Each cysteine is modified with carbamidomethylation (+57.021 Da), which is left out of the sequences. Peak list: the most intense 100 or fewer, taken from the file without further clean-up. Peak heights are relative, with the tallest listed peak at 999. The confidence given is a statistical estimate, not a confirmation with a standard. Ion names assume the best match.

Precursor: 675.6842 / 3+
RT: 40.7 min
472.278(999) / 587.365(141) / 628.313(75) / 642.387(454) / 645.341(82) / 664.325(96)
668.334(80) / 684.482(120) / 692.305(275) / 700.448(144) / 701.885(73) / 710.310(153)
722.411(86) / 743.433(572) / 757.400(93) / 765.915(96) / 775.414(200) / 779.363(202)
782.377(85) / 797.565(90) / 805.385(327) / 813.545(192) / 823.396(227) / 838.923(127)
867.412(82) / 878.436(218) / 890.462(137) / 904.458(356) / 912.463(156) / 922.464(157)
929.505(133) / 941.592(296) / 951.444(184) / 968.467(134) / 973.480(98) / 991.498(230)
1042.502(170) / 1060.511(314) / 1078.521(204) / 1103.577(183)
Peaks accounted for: 472.278 = y_4, 642.387 = y_6 +GI, 743.433 = y_7 +T, 929.505 = y_8 +W, 1103.577 = y_10 +SS, 710.310 = b_6, 823.396 = b_7 +I, 922.464 = b_8 +V, 692.305 = b_6-H2O, 805.385 = b_7-H2O, 904.458 = b_8-H2O, 1078.521 = b_10-H2O
Ranking:
1) ESDIQHIVSSWTGIPVEK (prob. 0.90)
Modified residues: none; Chemical formula: C90H141N23O30; Monoisotopic mass: 2024.0215 Da; Mass error: +4.6 ppm; Explained intensity: 50%; Observed mass: 2024.031 Da; Cleavage: one end was not made by the enzyme

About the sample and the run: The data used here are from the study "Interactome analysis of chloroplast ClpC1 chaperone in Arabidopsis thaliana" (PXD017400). The specimen is from Arabidopsis thaliana. Experimental condition: material: rosette leaf, StrepTactin affinity eluate. The enzyme used for digestion was trypsin. Measured on Q Exactive.